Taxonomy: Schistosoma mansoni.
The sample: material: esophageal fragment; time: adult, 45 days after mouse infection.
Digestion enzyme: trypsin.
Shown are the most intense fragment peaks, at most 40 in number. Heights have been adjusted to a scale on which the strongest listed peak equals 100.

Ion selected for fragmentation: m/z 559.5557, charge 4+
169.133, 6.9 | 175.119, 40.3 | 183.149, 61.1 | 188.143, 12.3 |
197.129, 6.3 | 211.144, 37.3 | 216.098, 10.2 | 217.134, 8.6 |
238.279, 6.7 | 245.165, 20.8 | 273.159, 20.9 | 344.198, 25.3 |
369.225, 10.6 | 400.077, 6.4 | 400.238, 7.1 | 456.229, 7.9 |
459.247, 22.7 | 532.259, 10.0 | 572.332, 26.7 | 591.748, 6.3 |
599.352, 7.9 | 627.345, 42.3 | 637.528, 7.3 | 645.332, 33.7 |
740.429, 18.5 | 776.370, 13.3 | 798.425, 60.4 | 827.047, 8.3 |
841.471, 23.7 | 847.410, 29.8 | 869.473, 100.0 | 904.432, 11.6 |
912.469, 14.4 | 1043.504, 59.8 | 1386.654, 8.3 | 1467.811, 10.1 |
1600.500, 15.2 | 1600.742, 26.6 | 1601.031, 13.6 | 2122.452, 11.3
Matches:
1. ELREVIELPLMNPELFHR | 99%
Mods: none
Molecular formula: C101H163N27O28S
Backbone bonds with an ion: 9 of 17
Order not shown by the fragments: E1-V5, L8-L10, P13-E14, F16-H17
Interpreted peaks: {"175.12": "y1", "459.25": "y3", "572.33": "y4", "798.43": "y6", "912.47": "y7", "1043.50": "y8", "627.35": "b5", "740.43": "b6", "869.47": "b7", "599.35": "a5", "183.15": "internal-LP-CO", "211.14": "internal-LP", "456.23": "internal-PLMN"}